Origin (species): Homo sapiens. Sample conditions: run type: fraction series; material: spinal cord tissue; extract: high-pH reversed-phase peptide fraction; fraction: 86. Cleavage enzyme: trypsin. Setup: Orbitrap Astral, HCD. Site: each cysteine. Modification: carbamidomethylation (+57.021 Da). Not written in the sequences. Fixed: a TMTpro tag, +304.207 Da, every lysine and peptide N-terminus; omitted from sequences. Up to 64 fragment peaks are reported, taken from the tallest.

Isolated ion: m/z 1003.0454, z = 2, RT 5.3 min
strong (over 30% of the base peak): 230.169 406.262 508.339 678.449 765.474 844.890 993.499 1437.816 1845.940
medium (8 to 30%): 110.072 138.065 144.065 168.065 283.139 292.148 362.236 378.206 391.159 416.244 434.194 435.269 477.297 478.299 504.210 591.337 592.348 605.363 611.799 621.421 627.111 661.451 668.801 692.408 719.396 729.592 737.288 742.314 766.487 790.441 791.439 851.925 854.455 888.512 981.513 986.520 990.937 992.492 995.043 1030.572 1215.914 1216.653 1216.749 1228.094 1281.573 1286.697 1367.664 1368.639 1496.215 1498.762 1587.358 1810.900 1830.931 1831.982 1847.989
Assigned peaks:
y2: 508.339
y4: 678.449
y5: 765.474
b1: 406.262
b4: 719.396
y10: 1286.697
b3: 591.337
b5: 790.441
y3: 621.421
b2: 477.297
b7: 992.492
Candidate: TANQASDTFSGIGK (very strong)
Monoisotopic mass: 2004.0773 Da
Bond coverage: 10 of 13
Source protein: Adipogenesis regulatory factor (ADIRF, Q15847)
Location: 57-70
Species: Homo sapiens
Order taken from the database: S6-D7, T8-F9, G13-K14